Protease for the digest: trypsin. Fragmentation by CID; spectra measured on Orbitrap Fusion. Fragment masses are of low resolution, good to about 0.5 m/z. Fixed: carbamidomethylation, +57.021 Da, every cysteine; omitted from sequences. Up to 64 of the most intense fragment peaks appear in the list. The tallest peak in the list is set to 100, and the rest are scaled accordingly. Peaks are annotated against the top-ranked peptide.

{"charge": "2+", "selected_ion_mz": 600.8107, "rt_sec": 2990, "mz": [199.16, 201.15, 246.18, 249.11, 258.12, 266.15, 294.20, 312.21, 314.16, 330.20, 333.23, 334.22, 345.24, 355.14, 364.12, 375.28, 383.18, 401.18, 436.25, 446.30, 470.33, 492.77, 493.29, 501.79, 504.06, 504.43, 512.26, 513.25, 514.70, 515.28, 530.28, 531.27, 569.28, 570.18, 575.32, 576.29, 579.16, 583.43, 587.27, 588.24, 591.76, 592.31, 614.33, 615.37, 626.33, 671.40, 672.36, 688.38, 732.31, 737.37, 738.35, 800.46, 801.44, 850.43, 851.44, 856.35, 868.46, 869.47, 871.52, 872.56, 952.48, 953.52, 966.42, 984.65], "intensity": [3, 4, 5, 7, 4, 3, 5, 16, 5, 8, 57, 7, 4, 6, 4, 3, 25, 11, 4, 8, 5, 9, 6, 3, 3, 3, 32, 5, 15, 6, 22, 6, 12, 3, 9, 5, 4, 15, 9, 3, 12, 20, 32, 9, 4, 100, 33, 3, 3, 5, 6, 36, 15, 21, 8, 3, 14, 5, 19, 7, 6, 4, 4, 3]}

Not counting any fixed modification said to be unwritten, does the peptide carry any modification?
No, there is none to report.

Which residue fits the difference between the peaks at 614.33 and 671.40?
Between the peaks lies a gap of 57.07, matching glycine (G), for which the residue mass is 57.02.

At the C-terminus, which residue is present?
R (arginine).

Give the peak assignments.
| m/z | ion |
|---|---|
| 246.18 | y(2) +AR |
| 333.23 | y(3) +S |
| 446.30 | y(4) +I |
| 614.33 | y(6) +PA |
| 671.40 | y(7) +G |
| 800.46 | y(8) +E |
| 871.52 | y(9) +A |
| 436.25 | y(9)++ |
| 984.65 | y(10) +L |
| 492.77 | y(10)++ |
| 330.20 | b(3) +ESL |
| 401.18 | b(4) +A |
| 530.28 | b(5) +E |
| 587.27 | b(6) +G |
| 868.46 | b(9) +PAI |
| 199.16 | b(2)-H2O |
| 312.21 | b(3)-H2O |
| 383.18 | b(4)-H2O |
| 512.26 | b(5)-H2O |
| 569.28 | b(6)-H2O |
| 737.37 | b(8)-H2O |
| 850.43 | b(9)-H2O |
| 591.76 | parent-H2O++ |
| 531.27 | b(5) iso1 |
| 570.18 | b(6)-H2O iso1 |
| 588.24 | b(6) iso1 |
| 615.37 | y(6) iso1 |
| 672.36 | y(7) iso1 |
| 801.44 | y(8) iso1 |
| 851.44 | b(9)-H2O iso1 |
| 869.47 | b(9) iso1 |
| 872.56 | y(9) iso1 |

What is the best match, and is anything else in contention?
ESLAEGPAISAR
Certainty: high

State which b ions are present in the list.
b3, b4, b5, b6 and b9.